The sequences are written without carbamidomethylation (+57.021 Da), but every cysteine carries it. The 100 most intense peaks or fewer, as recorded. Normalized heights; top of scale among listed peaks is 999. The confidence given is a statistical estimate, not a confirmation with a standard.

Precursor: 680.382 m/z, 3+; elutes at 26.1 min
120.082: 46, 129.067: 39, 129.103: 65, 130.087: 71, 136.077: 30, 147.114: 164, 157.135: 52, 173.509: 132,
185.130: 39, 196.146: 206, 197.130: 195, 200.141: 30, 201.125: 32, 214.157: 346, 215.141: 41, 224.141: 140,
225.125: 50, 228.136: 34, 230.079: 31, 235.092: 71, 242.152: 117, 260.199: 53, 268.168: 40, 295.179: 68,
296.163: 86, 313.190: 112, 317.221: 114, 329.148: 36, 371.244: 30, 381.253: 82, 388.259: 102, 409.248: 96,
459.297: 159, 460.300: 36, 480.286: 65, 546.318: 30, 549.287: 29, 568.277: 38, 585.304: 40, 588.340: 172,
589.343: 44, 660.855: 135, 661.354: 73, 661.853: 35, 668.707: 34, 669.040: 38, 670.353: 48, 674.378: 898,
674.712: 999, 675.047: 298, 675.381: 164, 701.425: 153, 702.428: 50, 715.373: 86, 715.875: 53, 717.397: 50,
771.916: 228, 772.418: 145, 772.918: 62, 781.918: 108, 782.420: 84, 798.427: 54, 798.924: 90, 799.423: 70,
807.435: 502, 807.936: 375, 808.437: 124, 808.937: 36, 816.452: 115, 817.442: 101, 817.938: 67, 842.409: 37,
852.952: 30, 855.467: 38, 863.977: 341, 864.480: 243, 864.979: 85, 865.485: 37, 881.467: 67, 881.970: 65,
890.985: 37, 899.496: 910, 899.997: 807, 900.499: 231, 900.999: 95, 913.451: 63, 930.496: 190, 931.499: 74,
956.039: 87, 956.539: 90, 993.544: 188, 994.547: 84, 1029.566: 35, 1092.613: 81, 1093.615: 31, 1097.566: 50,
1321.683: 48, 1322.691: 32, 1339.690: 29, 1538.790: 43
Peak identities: y1+ 147.114; y2+ 260.199; y3+ 317.221; y4+ 388.259; y5+ 459.297; y6+ 588.340; y7+ 701.425; y8+ 816.452; y9+ 930.496; y10+ 1029.566; y13++ 715.373; y14++ 771.916; y15++ 807.435; y16++ 863.977; y17++ 899.496; y18++ 956.039; b2+ 242.152; b3+ 313.190; y1-H2O+ 129.103; y1-NH3+ 130.087; y15-NH3++ 798.924; y16-NH3++ 855.467; y17-NH3++ 890.985; b2-H2O+ 224.141; b2-NH3+ 225.125; b3-H2O+ 295.179; b3-NH3+ 296.163; b4-NH3+ 409.248; b5-NH3+ 480.286; b9-NH3+ 993.544; b10-NH3+ 1092.613; b10-H2O++ 546.318; b12-NH3+ 1321.683; b12-H2O++ 660.855; b13-H2O++ 717.397; b14-H2O++ 781.918; b15-H2O++ 817.442; b16-H2O++ 852.952; b17-H2O++ 881.467; a2+ 214.157; precursor-H2O+++ 674.378; internal-AG 129.067; internal-LA-CO 157.135; internal-LA 185.130; internal-ND 230.079; internal-VND 329.148; y5+ isotope 460.300; y6+ isotope 589.343; b12-H2O++ isotope 661.354; b12-H2O++ 2nd isotope 661.853; precursor-H2O+++ isotope 674.712; precursor-H2O+++ 2nd isotope 675.047; precursor-H2O+++ 3rd isotope 675.381; y7+ isotope 702.428; y13++ isotope 715.875; y14++ isotope 772.418; y14++ 2nd isotope 772.918; b14-H2O++ isotope 782.420; y15-NH3++ isotope 799.423; y15++ isotope 807.936; y15++ 2nd isotope 808.437; y15++ 3rd isotope 808.937; b15-H2O++ isotope 817.938; y16++ isotope 864.480; y16++ 2nd isotope 864.979; y16++ 3rd isotope 865.485; b17-H2O++ isotope 881.970; y17++ isotope 899.997; y17++ 2nd isotope 900.499; y17++ 3rd isotope 900.999; y9+ isotope 931.499; y18++ isotope 956.539; b9-NH3+ isotope 994.547; b10-NH3+ isotope 1093.615; b12-NH3+ isotope 1322.691
Rank 1: QLALALRDEVNDLEAAGIK
Confidence: very strong
Elemental formula: C88H151N25O30; Theoretical neutral mass: 2038.1059 Da; Matched intensity: 88%; Backbone bonds with an ion: 16 of 18; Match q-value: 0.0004; Source protein: 5-methyltetrahydropteroyltriglutamate--homocysteine methyltransferase (MET6, P05694); Organism: Saccharomyces cerevisiae; Order not fixed by the main ion series: R7-E9

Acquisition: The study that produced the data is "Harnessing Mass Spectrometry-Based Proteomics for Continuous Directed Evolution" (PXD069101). organism=Saccharomyces cerevisiae. Sample conditions: method: nano C18 LC, Orbitrap Fusion DDA, label-free. The digestion used trypsin. Fragmentation mode: HCD.